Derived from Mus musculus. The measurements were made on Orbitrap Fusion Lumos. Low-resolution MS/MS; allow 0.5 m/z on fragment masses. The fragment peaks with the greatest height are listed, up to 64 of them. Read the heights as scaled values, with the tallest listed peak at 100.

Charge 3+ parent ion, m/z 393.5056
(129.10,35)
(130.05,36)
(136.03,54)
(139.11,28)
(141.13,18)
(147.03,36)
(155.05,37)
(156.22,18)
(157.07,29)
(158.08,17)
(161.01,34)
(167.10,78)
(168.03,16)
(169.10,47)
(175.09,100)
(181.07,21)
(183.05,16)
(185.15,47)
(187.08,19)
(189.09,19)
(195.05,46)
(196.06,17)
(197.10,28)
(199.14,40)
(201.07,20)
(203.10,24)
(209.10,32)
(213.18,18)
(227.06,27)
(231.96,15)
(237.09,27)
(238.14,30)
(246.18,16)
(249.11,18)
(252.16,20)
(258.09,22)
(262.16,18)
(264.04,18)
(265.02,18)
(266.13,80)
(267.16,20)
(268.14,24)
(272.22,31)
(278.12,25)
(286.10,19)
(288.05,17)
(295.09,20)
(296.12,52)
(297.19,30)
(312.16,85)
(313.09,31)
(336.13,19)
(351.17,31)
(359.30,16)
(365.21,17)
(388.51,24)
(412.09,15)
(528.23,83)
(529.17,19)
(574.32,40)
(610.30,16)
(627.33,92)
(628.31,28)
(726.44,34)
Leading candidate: GMS(ph)PVVSEHR 0.99
Mods: phosphorylation on S3; Theoretical neutral mass: 1177.4951 Da; Precursor mass error: -0.1 ppm; Share of listed intensity explained: 29%; Cleavages seen: 6 of 9; Protein: Ataxin-2 (Atxn2, O70305); Location: 751-760; Order not shown by the fragments: G1-M2, S3-P4, S7-E8
Peak labels: 157.07 = y1-H2O or y2 2+; 161.01 = a2; 175.09 = y1; 189.09 = b2; 258.09 = b3-H3PO4; 295.09 = y2-NH3; 312.16 = y2; 528.23 = y4; 529.17 = y4 isotope; 610.30 = y5-NH3; 627.33 = y5; 628.31 = y5 isotope; 726.44 = y6